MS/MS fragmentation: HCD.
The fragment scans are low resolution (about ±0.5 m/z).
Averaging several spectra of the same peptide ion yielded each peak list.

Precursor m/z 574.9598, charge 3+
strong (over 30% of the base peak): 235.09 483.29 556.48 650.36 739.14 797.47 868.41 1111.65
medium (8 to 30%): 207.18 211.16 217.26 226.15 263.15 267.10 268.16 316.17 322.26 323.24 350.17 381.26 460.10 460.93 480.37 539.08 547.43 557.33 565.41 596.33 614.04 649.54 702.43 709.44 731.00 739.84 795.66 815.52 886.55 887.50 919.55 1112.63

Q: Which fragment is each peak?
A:
381.26  y(3)
565.41  y(5)
702.43  y(6)
815.52  y(7)
886.55  y(8)
1111.65  y(10)
556.48  y(10)++
614.04  y(11)++
649.54  y(12)++
731.00  y(13)++
263.15  b(2)
235.09  a(2)
547.43  y(10)-H2O++ or y(5)-H2O
887.50  y(8) iso1
1112.63  y(10) iso1

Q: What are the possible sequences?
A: MMYADPQALHALL[Label:13C(6)]DK
Estimated confidence: 99%
Close rivals: none found

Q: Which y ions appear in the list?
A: y3, y5, y6, y7, y8, y10, y11, y12 and y13.

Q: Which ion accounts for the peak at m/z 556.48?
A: m/z 556.48 is labelled y(10)++, which refers to the last 10 residues (PQALHALLDK), charge 2+.

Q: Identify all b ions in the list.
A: b2.

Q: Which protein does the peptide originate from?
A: Uroporphyrinogen decarboxylase (hemE, P29680), residues 170 to 184.